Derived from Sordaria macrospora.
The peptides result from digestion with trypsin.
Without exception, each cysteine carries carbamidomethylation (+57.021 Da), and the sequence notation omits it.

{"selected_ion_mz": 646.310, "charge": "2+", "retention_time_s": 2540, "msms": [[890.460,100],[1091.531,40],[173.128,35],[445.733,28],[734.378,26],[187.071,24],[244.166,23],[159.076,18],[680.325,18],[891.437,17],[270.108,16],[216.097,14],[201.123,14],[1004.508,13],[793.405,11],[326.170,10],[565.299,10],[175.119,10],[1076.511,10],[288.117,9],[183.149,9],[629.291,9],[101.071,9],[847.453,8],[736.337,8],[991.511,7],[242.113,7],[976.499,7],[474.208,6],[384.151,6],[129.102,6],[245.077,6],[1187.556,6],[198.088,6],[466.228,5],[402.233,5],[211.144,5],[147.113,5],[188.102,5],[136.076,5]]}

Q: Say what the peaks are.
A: 129.102 is y1-18 | 136.076 is Imm-Y | 147.113 is y1 | 159.076 is a2 | 183.149 is int. PL-28 | 187.071 is b2 | 188.102 is int. TN-28 | 198.088 is int. TN-18 | 211.144 is int. PL | 216.097 is int. TN | 244.166 is y2 | 270.108 is b3-18 | 288.117 is b3 | 326.170 is int. PLD | 384.151 is b4-18 | 402.233 is y4 | 445.733 is y8(2+) | 565.299 is y5 | 680.325 is y6 | 793.405 is y7 | 890.460 is y8 | 1004.508 is y9

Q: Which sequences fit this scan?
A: DATNPLDYSAPK
Est. probability: 0.99

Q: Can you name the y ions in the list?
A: y1, y2, y4, y5, y6, y7, y8 and y9.

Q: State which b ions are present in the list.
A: b2 and b3.

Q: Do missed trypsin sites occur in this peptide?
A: No missed cleavages.

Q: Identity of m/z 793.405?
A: At m/z 793.405: y7, corresponding to the last 7 residues (LDYSAPK), charge 1+.